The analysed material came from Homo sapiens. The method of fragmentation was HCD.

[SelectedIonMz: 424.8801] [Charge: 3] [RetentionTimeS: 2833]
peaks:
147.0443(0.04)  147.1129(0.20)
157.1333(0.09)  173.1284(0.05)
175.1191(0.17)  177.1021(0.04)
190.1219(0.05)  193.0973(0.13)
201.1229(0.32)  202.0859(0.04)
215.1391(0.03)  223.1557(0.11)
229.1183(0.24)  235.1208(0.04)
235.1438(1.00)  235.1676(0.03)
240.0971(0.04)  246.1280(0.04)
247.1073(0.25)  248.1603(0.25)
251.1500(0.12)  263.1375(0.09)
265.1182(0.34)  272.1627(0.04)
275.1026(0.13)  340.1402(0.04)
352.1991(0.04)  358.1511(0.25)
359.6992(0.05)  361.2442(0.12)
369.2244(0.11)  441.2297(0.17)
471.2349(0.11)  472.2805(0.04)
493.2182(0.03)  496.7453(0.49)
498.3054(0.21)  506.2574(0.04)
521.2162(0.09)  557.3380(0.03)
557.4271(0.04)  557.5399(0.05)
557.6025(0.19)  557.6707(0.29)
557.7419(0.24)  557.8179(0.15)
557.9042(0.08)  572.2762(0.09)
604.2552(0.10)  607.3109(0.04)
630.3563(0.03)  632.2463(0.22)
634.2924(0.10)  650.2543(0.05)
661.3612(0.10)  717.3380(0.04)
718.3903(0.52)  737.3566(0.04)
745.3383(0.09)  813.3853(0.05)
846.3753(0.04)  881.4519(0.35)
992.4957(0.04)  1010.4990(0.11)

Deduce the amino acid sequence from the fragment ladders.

Given a precursor m/z of 424.8801 and a charge of 3+, the neutral mass equals 1271.618 Da.

y ladder from the C-terminus, baseline water + proton = 19.018:
y1 147.1129: +128.0951 = K
y2 248.1603: +101.0474 = T
y3 361.2442: +113.0839 = L/I
y4 498.3054: +137.0612 = H
y5 661.3612: +163.0558 = Y
y6 718.3903: +57.0291 = G
y7 881.4519: +163.0616 = Y
y8 1010.4990: +129.0471 = E
MH+ exceeds the last y ion by 262.13, corresponding to tentatively V + Y, order unknown

Sequence with mass gaps: <262.13>EYGYHLTK. L stands for leucine or isoleucine, which have the same mass.

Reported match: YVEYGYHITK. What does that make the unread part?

The gap of 262.13 is YV, calculated 262.132.
Calculated mass 1271.619 Da; observed 1271.618 Da.

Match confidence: 99%
Peak assignments: 147.11 (y1+) | 201.12 (int. VE-CO) | 215.14 (int. IT) | 223.16 (int. HI-CO) | 229.12 (int. VE) | 235.14 (a2+) | 248.16 (y2+) | 251.15 (int. HI) | 263.14 (b2+) | 352.20 (int. HIT) | 358.15 (int. GYH) | 359.70 (y6++) | 361.24 (y3+) | 441.23 (y7++) | 471.23 (int. GYHI) | 496.75 (y8-H2O++) | 498.31 (y4+) | 521.22 (int. YGYH) | 661.36 (y5+) | 718.39 (y6+) | 881.45 (y7+) | 992.50 (y8-H2O+) | 1010.50 (y8+)